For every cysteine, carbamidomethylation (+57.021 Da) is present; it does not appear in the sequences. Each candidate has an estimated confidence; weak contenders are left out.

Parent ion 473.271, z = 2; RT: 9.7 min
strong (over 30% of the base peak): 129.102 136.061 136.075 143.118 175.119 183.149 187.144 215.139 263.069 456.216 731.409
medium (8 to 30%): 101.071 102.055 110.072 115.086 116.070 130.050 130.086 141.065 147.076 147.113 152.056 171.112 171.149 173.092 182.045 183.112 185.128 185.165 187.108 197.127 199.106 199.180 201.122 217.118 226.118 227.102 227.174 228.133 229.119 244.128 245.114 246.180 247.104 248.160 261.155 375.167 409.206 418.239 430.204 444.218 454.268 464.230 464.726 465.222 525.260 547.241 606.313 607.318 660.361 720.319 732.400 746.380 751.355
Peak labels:
m/z 101.071: imm(Q)
m/z 129.102: y1-H2O
m/z 130.086: y1-NH3
m/z 147.113: y1
m/z 187.144: a2
m/z 197.127: b2-H2O
m/z 215.139: b2
m/z 248.160: y2
m/z 525.260: b5-NH3
m/z 660.361: y6
m/z 731.409: y7
What it could be:
#1 TLAQQGVTK: 98%
Calculated mass: 944.5291 Da
Matched intensity: 29%
Bonds covered: 4 of 8
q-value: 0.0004
Observed mass: 944.527 Da
Order taken from the database: T1-L2, Q4-V7

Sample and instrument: The proteins underwent trypsin digestion. Spectra from Orbitrap Exploris 240, fragmentation method HCD.